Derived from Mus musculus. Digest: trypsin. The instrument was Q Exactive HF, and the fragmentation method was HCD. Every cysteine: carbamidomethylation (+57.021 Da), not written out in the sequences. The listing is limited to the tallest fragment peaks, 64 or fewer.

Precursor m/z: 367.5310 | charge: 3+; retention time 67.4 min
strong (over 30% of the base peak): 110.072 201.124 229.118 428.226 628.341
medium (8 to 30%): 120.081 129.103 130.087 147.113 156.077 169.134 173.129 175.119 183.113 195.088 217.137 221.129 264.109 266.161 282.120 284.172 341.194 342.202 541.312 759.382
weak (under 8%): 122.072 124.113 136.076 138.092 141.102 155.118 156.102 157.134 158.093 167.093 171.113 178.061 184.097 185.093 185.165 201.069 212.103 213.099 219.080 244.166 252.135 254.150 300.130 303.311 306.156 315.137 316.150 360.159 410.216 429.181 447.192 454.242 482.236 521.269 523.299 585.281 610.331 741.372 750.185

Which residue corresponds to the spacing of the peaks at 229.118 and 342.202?
The spacing of 113.084 matches leucine or isoleucine (L/I), whose residue mass is 113.084.

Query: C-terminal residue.
Lysine [K].

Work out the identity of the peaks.
  147.113 y1 +K
  284.172 y2 +H
  341.194 y3 +G
  428.226 y4 +S
  541.312 y5 +I
  628.341 y6 +S
  759.382 y7 +M
  229.118 b2 +ID
  342.202 b3 +L
  129.103 y1-H2O
  130.087 y1-NH3
  266.161 y2-H2O
  410.216 y4-H2O
  523.299 y5-H2O
  610.331 y6-H2O
  741.372 y7-H2O
  201.124 a2
  167.093 internal GH-CO
  195.088 internal GH
  201.069 internal MS-H2O
  219.080 internal MS
  264.109 internal SGH-H2O
  282.120 internal SGH
  360.159 internal DLM
  447.192 internal DLMS
  110.072 Imm-H

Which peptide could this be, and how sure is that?
* IDLMSISGHK	99%

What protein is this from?
Cysteine desulfurase (Nfs1, Q9Z1J3), residues 251 to 260.

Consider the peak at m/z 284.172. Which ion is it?
m/z 284.172 represents y2, namely the last 2 residues (HK), charge 1+.

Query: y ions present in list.
y1, y2, y3, y4, y5, y6 and y7.